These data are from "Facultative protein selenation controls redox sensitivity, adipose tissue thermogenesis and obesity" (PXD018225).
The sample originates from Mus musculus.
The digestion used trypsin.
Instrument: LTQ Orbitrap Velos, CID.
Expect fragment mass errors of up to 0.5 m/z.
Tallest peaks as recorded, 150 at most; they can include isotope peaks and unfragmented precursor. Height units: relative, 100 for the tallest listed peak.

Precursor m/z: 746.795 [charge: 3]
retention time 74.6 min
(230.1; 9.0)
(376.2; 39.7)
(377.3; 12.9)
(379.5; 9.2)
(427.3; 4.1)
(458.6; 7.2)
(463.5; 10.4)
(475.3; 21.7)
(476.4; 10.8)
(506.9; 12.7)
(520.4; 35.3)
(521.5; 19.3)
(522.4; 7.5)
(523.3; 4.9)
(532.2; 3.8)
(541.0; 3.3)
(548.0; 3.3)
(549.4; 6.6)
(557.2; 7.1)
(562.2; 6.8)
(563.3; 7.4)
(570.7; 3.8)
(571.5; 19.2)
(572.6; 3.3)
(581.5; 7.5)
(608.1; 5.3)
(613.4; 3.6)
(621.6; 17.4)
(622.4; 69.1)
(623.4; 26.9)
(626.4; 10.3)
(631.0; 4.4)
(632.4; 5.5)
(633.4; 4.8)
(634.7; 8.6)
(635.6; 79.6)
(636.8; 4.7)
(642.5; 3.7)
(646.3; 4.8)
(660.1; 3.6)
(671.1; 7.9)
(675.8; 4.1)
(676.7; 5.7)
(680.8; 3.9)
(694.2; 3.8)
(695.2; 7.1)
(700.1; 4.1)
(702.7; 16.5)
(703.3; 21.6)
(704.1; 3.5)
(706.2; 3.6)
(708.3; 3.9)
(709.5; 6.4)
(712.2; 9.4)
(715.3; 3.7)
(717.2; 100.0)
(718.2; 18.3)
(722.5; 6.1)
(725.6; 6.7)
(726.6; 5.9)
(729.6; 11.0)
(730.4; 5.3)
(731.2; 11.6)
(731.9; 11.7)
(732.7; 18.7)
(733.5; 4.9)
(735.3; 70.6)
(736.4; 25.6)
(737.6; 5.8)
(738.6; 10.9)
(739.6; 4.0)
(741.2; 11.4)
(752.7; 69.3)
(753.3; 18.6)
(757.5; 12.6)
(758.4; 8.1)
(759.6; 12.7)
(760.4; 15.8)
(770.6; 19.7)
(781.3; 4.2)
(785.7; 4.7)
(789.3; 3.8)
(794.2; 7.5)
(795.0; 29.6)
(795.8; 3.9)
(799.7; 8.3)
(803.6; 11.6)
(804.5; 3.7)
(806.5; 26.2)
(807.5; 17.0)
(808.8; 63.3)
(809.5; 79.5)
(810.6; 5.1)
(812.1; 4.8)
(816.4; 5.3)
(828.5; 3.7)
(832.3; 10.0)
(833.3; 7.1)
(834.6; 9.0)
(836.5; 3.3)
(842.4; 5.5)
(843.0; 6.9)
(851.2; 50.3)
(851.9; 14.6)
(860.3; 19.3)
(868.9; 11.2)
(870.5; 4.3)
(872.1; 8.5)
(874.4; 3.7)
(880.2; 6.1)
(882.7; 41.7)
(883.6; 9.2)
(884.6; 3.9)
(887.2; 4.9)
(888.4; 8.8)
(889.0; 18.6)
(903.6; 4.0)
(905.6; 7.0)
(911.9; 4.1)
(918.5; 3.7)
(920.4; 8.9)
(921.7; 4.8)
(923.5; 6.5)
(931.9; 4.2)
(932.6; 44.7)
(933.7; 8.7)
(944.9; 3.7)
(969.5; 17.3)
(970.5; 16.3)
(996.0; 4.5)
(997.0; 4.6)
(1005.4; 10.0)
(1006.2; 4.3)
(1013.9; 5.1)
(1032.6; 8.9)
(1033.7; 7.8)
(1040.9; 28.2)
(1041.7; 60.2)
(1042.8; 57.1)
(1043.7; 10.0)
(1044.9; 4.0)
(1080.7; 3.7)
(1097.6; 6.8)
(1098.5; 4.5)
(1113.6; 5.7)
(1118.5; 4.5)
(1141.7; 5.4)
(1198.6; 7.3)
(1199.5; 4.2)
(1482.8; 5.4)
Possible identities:
1. [TMT6plex]-GLK[TMT6plex]PWTQYAIFVK[TMT6plex]: 0.99
Mods: a TMT 6/10/11-plex tag on the N-terminus, a TMT 6/10/11-plex tag on K3 and a TMT 6/10/11-plex tag on K13 | Chemical formula: C101[13C]12H175N20[15N]3O23 | Calculated mass: 2237.3545 Da | Bond coverage: 9 of 12 | Source protein: Insulin receptor (Insr, P15208) | Position in protein: 584-596 | Taxon: Mus musculus | Precursor neutral mass: 2237.363 Da | Order not shown by the fragments: G1-L2, P4-T6
Assignments: [(376.2, "y1"), (475.3, "y2"), (622.4, "y3"), (735.3, "y4"), (806.5, "y5"), (969.5, "y6"), (1097.6, "y7"), (549.4, "y7^2"), (920.4, "y11^2"), (757.5, "b3"), (379.5, "b3^2"), (1141.7, "b6"), (571.5, "b6^2"), (635.6, "b7^2"), (717.2, "b8^2"), (752.7, "b9^2"), (808.8, "b10^2"), (882.7, "b11^2"), (626.4, "b7-18^2"), (729.6, "a3"), (377.3, "y1 iso1"), (623.4, "y3 iso1"), (736.4, "y4 iso1"), (807.5, "y5 iso1"), (1098.5, "y7 iso1")]